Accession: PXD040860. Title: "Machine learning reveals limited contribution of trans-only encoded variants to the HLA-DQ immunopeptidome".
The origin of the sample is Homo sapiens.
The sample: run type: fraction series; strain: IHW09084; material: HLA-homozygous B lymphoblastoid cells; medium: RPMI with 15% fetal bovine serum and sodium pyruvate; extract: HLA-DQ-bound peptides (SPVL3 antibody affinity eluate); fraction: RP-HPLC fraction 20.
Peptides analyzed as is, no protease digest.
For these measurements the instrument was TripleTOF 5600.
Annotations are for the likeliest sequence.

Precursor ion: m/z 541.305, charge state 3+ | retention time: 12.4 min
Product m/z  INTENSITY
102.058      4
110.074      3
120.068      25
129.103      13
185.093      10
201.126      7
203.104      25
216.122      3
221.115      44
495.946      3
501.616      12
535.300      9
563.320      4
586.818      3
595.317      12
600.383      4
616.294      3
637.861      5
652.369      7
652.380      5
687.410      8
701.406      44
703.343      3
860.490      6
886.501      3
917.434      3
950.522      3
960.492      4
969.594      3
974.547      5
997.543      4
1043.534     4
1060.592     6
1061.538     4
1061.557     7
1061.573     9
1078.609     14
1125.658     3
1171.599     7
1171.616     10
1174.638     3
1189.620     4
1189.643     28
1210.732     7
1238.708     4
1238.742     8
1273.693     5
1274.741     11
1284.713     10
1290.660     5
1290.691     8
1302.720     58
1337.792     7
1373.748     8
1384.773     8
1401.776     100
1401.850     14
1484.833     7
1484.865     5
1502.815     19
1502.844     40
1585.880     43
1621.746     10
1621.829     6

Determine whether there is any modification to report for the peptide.
Yes. To report: oxidation on M7.

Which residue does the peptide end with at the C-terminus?
T (threonine).

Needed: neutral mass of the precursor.
First m/z − 1.00728, then × 3: 1620.893 Da.

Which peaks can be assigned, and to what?
y2-H2O+	203.104
y2+	221.115
p-H2O+++	535.300
b10-NH3++	586.818
b10++	595.317
b5+	600.383
b12++	701.406
b7+	860.490
b8+	974.547
b9+	1061.573
b10-H2O+	1171.616
b10+	1189.643
y11-H2O+	1273.693
b11-H2O+	1284.713
b11+	1302.720
b12-CH4SO+	1337.792
b12-NH3+	1384.773
b12+	1401.776
b13-H2O+	1484.833
b13+	1502.844

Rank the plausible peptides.
KTTIRLM(ox)NSQLVTT 0.99